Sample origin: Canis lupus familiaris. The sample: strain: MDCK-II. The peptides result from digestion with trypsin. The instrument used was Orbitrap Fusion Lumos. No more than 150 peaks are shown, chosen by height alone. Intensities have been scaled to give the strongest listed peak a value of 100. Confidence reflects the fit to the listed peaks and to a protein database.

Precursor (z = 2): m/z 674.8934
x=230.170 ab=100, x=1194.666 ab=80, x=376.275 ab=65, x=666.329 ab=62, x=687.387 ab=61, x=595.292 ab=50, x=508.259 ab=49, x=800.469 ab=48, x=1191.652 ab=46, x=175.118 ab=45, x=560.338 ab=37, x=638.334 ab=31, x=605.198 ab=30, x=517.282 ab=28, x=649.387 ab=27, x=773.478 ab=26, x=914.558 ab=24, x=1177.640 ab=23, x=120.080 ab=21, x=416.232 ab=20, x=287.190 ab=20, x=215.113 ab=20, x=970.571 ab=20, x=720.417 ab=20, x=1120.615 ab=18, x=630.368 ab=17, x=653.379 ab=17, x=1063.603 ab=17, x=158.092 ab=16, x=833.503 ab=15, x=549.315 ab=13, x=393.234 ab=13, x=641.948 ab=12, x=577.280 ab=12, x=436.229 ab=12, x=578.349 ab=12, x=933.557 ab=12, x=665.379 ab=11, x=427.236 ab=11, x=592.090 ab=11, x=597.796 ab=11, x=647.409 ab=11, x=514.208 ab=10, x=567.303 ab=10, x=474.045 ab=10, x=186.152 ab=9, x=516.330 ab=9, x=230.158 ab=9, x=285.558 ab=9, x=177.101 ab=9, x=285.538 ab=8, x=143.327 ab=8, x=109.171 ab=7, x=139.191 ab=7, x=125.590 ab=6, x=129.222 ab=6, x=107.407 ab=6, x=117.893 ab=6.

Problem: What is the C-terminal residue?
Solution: Residue: arginine (R).

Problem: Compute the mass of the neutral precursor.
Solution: A neutral mass of 1347.772 Da follows from (m/z − 1.00728) × 2.

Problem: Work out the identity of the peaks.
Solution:
- y1, 175.118
- y4, 436.229
- y5, 549.315
- y9, 933.557
- b1, 287.190
- b2, 416.232
- b3, 517.282
- b4, 630.368
- b5, 687.387
- b6, 800.469
- b8, 970.571
- y1-NH3, 158.092
- y2-NH3, 215.113
- immonium F, 120.080
- tag ion, 230.170

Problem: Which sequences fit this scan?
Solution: [TMT6plex]-GETLGLIGFGR
Confidence: confident